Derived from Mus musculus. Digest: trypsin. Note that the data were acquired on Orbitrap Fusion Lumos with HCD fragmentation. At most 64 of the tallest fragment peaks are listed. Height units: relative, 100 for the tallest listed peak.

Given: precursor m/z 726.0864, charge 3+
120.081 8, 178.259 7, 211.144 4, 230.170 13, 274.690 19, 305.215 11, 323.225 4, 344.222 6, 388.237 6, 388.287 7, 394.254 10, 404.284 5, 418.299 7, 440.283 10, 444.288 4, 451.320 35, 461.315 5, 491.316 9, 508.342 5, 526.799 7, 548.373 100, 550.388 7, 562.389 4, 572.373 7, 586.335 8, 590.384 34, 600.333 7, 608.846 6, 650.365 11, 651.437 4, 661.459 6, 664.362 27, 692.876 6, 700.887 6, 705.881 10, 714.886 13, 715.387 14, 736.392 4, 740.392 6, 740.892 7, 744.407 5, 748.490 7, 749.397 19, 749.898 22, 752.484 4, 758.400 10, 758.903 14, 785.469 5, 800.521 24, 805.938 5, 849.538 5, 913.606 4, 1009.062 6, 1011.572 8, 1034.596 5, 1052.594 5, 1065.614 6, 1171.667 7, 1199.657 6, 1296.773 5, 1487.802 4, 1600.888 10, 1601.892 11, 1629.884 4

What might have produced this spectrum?
(+304.21)-RPMLYSFQTSLPK(+304.21), 99%

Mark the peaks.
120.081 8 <F immonium>, 178.259 7 <none>, 211.144 4 <LP internal>, 230.170 13 <none>, 274.690 19 <y2^2+>, 305.215 11 <intact tag>, 323.225 4 <none>, 344.222 6 <none>, 388.237 6 <none>, 388.287 7 <none>, 394.254 10 <none>, 404.284 5 <none>, 418.299 7 <none>, 440.283 10 <none>, 444.288 4 <none>, 451.320 35 <y1>, 461.315 5 <b1>, 491.316 9 <none>, 508.342 5 <none>, 526.799 7 <b6^2+>, 548.373 100 <y2>, 550.388 7 <none>, 562.389 4 <none>, 572.373 7 <none>, 586.335 8 <none>, 590.384 34 <none>, 600.333 7 <b7^2+>, 608.846 6 <none>, 650.365 11 <none>, 651.437 4 <none>, 661.459 6 <y3>, 664.362 27 <b8^2+>, 692.876 6 <none>, 700.887 6 <none>, 705.881 10 <b9-H2O^2+>, 714.886 13 <b9^2+>, 715.387 14 <b9^2+ isotope>, 736.392 4 <none>, 740.392 6 <none>, 740.892 7 <none>, 744.407 5 <none>, 748.490 7 <y4>, 749.397 19 <b10-H2O^2+>, 749.898 22 <b10-H2O^2+ isotope>, 752.484 4 <none>, 758.400 10 <b10^2+>, 758.903 14 <b10^2+ isotope>, 785.469 5 <b4-NH3>, 800.521 24 <none>, 805.938 5 <b11-H2O^2+>, 849.538 5 <y5>, 913.606 4 <none>, 1009.062 6 <none>, 1011.572 8 <none>, 1034.596 5 <none>, 1052.594 5 <b6>, 1065.614 6 <none>, 1171.667 7 <a7>, 1199.657 6 <b7>, 1296.773 5 <none>, 1487.802 4 <none>, 1600.888 10 <y11-H2O>, 1601.892 11 <y11-H2O isotope>, 1629.884 4 <none>

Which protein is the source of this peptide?
Carnitine O-palmitoyltransferase 1, muscle isoform (Cpt1b, Q924X2), residues 163 to 175.

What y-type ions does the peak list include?
y1, y2, y3, y4 and y5.

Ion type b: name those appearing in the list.
b1, b6, b7, b8, b9 and b10.